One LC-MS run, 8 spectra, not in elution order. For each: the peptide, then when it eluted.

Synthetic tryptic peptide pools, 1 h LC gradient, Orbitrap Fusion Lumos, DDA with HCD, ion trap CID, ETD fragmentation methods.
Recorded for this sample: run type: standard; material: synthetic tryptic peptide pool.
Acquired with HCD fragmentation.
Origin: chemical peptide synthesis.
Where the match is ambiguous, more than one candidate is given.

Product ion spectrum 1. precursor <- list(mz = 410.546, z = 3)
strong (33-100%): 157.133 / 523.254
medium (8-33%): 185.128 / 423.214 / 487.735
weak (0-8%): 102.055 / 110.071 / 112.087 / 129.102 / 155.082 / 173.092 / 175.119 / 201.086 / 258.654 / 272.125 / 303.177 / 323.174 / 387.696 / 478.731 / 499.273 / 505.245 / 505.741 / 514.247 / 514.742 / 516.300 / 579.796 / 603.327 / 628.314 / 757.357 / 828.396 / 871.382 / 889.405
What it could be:
1. ALAEAEEGQRR (prob. 99%)
Annotation: immonium E at 102.055 | immonium R-NH3 at 112.087 | a2 at 157.133 | int(AE-CO) at 173.092 | y1 at 175.119 | b2 at 185.128 | int(AE) at 201.086 | y4^2 at 258.654 | int(AEA) at 272.125 | y5^2 at 323.174 | y6^2 at 387.696 | y7^2 at 423.214 | y8-H2O^2 at 478.731 | y8^2 at 487.735 | y4-NH3 at 499.273 | y9-H2O^2 at 514.247 | y9-NH3^2 at 514.742 | y4 at 516.300 | y9^2 at 523.254 | y10^2 at 579.796 | y5-NH3 at 628.314 | y6-NH3 at 757.357 | y7-NH3 at 828.396
Elution time: 12.8 minutes

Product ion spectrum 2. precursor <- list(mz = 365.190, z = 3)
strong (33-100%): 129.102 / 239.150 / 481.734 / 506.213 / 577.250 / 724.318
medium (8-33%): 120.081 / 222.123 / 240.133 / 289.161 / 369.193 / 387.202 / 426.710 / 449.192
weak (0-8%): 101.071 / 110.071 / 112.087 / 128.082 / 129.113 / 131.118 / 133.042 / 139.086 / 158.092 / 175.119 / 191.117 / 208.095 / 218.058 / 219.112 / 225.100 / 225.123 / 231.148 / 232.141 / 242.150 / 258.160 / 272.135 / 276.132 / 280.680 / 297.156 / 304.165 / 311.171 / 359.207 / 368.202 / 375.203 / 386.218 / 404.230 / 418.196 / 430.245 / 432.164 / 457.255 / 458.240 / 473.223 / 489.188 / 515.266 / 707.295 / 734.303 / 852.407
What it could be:
1. IQKFAGC[Carbamidomethyl]GGR (prob. 99%)
Annotation: immonium Q at 101.071 | immonium R-NH3 at 112.087 | immonium F at 120.081 | immonium R at 129.113 | immonium C(cam) at 133.042 | y1-NH3 at 158.092 | y1 at 175.119 | int(FA-CO) at 191.117 | int(GC[Carbamidomethyl]) at 218.058 | int(FA) at 219.112 | y4^2 at 225.100 | b2-NH3 at 225.123 | y2 at 232.141 | b2 at 242.150 | y3-NH3 at 272.135 | int(FAG) at 276.132 | y3 at 289.161 | int(QKF) at 404.230 | y8-NH3^2 at 418.196 | y8^2 at 426.710 | y4-NH3 at 432.164 | y4 at 449.192 | y5-NH3 at 489.188 | y5 at 506.213 | y6 at 577.250 | y7-NH3 at 707.295 | y7 at 724.318 | y8 at 852.407
Elution time: 13.9 minutes

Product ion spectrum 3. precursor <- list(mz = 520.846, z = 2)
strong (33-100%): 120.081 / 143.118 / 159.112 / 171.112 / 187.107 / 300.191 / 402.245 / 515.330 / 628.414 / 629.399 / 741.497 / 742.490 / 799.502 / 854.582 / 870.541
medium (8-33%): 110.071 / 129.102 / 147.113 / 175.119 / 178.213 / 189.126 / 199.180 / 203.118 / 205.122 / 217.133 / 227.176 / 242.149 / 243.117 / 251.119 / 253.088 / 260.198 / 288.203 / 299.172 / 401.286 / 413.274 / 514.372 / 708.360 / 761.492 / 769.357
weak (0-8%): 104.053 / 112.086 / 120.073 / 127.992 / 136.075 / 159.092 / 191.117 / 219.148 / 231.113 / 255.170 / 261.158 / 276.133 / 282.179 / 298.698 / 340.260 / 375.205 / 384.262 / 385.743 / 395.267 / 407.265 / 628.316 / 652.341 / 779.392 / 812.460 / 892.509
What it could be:
1. SVLLLLGGLR (prob. 99%)
Annotation: immonium R-NH3 at 112.086 | a2 at 159.112 | y1 at 175.119 | b2 at 187.107 | int(LL-CO) at 199.180 | int(LL) at 227.176 | b3-H2O at 282.179 | y2 at 288.203 | b3 at 300.191 | int(LLL) at 340.260 | b4-H2O at 395.267 | y4 at 402.245 | b4 at 413.274 | y5 at 515.330 | y6 at 628.414 | y7 at 741.497 | y8 at 854.582
Probable co-eluting peptide: GLAGIDLILR, 2+, precursor 520.83. Ions: b2 at 171.112 | b3 at 242.149 | b4 at 299.172 | y3 at 401.286 | y4 at 514.372 | y5 at 629.399 | y6 at 742.490 | y7 at 799.502 | y8 at 870.541
Elution time: 52.9 minutes

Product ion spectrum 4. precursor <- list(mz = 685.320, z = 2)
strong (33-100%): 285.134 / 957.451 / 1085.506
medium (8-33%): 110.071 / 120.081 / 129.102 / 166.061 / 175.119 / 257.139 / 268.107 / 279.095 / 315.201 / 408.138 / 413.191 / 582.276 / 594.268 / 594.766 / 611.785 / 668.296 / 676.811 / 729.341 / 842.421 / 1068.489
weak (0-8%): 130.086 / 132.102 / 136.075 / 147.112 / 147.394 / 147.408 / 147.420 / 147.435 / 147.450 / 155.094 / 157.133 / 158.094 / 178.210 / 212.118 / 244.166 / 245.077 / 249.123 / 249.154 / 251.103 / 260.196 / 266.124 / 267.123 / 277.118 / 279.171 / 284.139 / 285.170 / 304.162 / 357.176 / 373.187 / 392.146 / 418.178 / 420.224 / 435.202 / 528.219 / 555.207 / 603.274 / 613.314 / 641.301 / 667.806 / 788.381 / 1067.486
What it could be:
1. FHQDLFFMER (prob. 99%)
Annotation: immonium H at 110.071 | immonium F at 120.081 | y1-NH3 at 158.094 | y1 at 175.119 | a2 at 257.139 | int(HQ) at 266.124 | b2-H2O at 267.123 | b2 at 285.134 | y2 at 304.162 | int(QDL) at 357.176 | b3 at 413.191 | y3-NH3 at 418.178 | y3 at 435.202 | b4 at 528.219 | y4 at 582.276 | y9-NH3^2 at 603.274 | y9^2 at 611.785 | a5 at 613.314 | b5 at 641.301 | p-NH3^2 at 676.811 | y5 at 729.341 | b6 at 788.381 | y6 at 842.421 | y7 at 957.451 | y8-H2O at 1067.486 | y8-NH3 at 1068.489 | y8 at 1085.506
Elution time: 40.6 minutes

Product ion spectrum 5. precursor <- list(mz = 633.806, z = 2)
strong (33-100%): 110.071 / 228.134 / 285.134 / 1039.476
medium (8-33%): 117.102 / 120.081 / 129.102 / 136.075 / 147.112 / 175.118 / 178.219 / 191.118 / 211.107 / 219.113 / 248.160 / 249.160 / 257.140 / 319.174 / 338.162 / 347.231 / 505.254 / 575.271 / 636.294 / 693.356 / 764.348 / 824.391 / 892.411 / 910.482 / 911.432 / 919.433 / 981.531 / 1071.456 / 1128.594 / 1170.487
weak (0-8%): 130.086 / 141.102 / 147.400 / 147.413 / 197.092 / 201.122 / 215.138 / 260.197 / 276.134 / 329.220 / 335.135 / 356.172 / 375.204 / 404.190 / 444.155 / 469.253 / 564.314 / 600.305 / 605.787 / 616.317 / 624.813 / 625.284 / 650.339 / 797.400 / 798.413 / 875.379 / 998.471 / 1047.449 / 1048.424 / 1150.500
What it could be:
1. VQFQQMWGSR (prob. 99%)
Annotation: immonium F at 120.081 | y1 at 175.118 | b2-NH3 at 211.107 | b2 at 228.134 | int(QF) at 276.134 | y3 at 319.174 | b3 at 375.204 | int(QFQ) at 404.190 | y4 at 505.254 | y9-H2O^2 at 575.271 | p-H2O^2 at 624.813 | p-NH3^2 at 625.284 | y5 at 636.294 | y6 at 764.348 | y7-NH3 at 875.379 | y7 at 892.411 | y8 at 1039.476 | y9-NH3 at 1150.500
Elution time: 36.2 minutes

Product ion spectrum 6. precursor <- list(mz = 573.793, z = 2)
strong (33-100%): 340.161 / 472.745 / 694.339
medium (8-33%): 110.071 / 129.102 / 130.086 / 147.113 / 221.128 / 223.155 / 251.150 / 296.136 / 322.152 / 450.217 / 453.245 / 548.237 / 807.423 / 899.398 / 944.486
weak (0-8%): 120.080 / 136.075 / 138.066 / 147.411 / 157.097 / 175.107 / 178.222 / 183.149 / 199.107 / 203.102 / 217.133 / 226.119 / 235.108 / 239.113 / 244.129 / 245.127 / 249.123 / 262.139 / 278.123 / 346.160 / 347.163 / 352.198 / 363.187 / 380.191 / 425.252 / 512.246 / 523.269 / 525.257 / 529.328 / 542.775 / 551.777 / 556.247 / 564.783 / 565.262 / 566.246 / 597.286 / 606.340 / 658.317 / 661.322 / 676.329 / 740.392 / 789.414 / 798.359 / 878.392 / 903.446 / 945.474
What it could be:
1. TTHLPFSTDK (prob. 99%)
Annotation: immonium H at 110.071 | immonium F at 120.080 | y1-H2O at 129.102 | y1-NH3 at 130.086 | y1 at 147.113 | a2 at 175.107 | b2 at 203.102 | int(PF-CO) at 217.133 | int(HL-CO) at 223.155 | int(FS) at 235.108 | int(TH) at 239.113 | y2-H2O at 244.129 | int(PF) at 245.127 | int(HL) at 251.150 | y2 at 262.139 | b3-H2O at 322.152 | b3 at 340.161 | y3-NH3 at 346.160 | int(THL) at 352.198 | y3 at 363.187 | a4 at 425.252 | y4 at 450.217 | b4 at 453.245 | y8^2 at 472.745 | y9^2 at 523.269 | int(PFSTD) at 548.237 | p-H2O^2 at 564.783 | y5 at 597.286 | y6-H2O at 676.329 | y6 at 694.339 | y7-H2O at 789.414 | y7 at 807.423 | y8 at 944.486 | y8 13C at 945.474
Elution time: 25.6 minutes

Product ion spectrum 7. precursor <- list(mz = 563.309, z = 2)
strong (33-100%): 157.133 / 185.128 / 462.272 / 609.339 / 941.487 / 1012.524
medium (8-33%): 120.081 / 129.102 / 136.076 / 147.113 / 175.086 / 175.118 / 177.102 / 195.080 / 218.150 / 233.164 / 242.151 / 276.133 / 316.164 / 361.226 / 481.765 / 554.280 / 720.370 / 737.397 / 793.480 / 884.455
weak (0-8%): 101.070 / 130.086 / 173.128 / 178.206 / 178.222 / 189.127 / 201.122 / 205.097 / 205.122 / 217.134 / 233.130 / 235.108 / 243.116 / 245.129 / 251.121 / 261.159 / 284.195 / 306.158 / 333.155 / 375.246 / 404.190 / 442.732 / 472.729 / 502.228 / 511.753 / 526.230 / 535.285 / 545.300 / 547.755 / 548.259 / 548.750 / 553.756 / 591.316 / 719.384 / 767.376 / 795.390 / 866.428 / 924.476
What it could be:
1. LAGFQFPFAK (prob. 99%)
Annotation: immonium Q at 101.070 | immonium F at 120.081 | y1-H2O at 129.102 | y1-NH3 at 130.086 | y1 at 147.113 | a2 at 157.133 | int(GF-CO) at 177.102 | b2 at 185.128 | y2-NH3 at 201.122 | int(GF) at 205.097 | int(FP-CO) at 217.134 | y2 at 218.150 | b3 at 242.151 | int(FP) at 245.129 | int(FQ) at 276.133 | int(PFA) at 316.164 | int(GFQ) at 333.155 | int(AGFQ) at 404.190 | y7^2 at 442.732 | y4 at 462.272 | y5 at 609.339 | y6-NH3 at 720.370 | y6 at 737.397 | y8 at 941.487 | y9 at 1012.524
Elution time: 52.8 minutes

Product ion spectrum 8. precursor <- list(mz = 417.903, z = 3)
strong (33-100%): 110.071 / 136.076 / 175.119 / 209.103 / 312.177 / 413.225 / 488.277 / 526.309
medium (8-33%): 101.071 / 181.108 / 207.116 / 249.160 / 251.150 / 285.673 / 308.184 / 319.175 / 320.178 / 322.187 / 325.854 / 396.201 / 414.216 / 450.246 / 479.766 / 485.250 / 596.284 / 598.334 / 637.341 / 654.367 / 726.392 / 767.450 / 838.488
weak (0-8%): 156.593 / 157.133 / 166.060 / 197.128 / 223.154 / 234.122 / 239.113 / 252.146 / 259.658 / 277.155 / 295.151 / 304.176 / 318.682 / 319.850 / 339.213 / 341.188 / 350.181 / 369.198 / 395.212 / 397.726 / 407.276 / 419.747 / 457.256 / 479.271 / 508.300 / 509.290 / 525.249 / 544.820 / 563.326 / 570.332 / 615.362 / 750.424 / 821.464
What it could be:
1. YLHALQITHR (prob. 99%)
Annotation: immonium Q at 101.071 | immonium H at 110.071 | immonium Y at 136.076 | y2^2 at 156.593 | y1 at 175.119 | int(HA-CO) at 181.108 | y3^2 at 207.116 | int(HA) at 209.103 | int(LH-CO) at 223.154 | b4-H2O^2 at 234.122 | int(TH) at 239.113 | a2 at 249.160 | int(LH) at 251.150 | b2 at 277.155 | y2-NH3 at 295.151 | y2 at 312.177 | y5-H2O^2 at 318.682 | y5-NH3^2 at 319.175 | int(LHA) at 322.187 | y8^3 at 325.854 | y3-H2O at 395.212 | b3-H2O at 396.201 | y3 at 413.225 | b3 at 414.216 | y7^2 at 419.747 | int(HALQ) at 450.246 | a4 at 457.256 | y8-H2O^2 at 479.271 | y8-NH3^2 at 479.766 | b4 at 485.250 | y8^2 at 488.277 | y4-H2O at 508.300 | y4 at 526.309 | y9^2 at 544.820 | a5 at 570.332 | b5 at 598.334 | y5-NH3 at 637.341 | y5 at 654.367 | b6 at 726.392 | y6-NH3 at 750.424 | y6 at 767.450 | b7-H2O at 821.464 | y7 at 838.488
Elution time: 23.1 minutes